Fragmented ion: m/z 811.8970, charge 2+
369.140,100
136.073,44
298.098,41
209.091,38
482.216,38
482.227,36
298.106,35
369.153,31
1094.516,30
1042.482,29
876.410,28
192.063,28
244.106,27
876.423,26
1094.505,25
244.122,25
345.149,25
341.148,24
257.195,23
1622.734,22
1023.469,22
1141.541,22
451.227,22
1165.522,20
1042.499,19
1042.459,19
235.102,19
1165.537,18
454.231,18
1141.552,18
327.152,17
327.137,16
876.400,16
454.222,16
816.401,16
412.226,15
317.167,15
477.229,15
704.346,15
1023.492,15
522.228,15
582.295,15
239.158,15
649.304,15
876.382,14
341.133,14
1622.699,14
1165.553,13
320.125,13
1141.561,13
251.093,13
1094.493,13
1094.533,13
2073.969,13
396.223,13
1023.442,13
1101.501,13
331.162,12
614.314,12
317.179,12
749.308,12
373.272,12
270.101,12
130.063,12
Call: WGTLAAFGDLNSDKQ 99%
Modifications: none; Formula: C72H107N19O24; Error: +3.6 ppm; Share of listed intensity explained: 15%; Cleavages seen: 8 of 14; Protein match: T-cell immunomodulatory protein (ITFG1, Q8TB96); Position in protein: 47-61; Measured neutral mass: 1621.779 Da; Residues the ladder does not order: W1-G2, G8-D9, L10-N11, S12-Q15
What each peak is:
y10 1094.52
y8 876.41
b2 244.11
b3 345.15
y9 1023.47
a3 317.17
y4 477.23
y6 704.35
b6-H2O 582.30
y11 1165.55

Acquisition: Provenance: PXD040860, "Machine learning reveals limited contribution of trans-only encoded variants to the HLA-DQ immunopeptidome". Sample: Homo sapiens. Sample conditions: run type: fraction series; strain: IHW09061; material: HLA-homozygous B lymphoblastoid cells; medium: RPMI with 15% fetal bovine serum and sodium pyruvate; extract: HLA-DQ-bound peptides (SPVL3 antibody affinity eluate); fraction: RP-HPLC fraction 23. These are peptides measured without any protease digest. Tandem mass spectra were obtained on TripleTOF 5600.